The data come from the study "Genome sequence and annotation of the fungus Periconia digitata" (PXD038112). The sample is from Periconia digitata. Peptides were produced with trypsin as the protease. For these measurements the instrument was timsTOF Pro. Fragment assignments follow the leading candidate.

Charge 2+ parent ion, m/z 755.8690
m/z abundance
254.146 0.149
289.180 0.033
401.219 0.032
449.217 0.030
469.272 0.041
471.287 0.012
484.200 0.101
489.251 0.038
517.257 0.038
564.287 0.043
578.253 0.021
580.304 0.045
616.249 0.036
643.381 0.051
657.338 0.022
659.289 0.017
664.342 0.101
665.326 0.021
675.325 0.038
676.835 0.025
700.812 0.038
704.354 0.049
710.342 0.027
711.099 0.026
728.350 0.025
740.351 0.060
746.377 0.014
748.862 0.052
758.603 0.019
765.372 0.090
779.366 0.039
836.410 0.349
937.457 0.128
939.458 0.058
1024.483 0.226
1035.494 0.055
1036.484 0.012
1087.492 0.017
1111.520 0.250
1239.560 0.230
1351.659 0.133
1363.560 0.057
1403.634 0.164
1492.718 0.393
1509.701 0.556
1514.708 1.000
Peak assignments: 765.372: y_7, 836.410: y_8, 937.457: y_9, 1024.483: y_10, 1111.520: y_11, 676.835: y_13++, 675.325: b_7, 1035.494: b_11, 254.146: b_3-H2O, 728.350: b_8-H2O
Putative peptide: ASLQSSTATTSSVDR [very strong]
Modifications: none; Formula: C59H103N19O27; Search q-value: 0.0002; Source protein: Tetratricopeptide repeat protein 1 (PDIGIT_LOCUS6287, A0A9W4UCN0); Residues: 177-191; Order not fixed by the main ion series: A1-S2, L3-Q4, T9-S11, S12-R15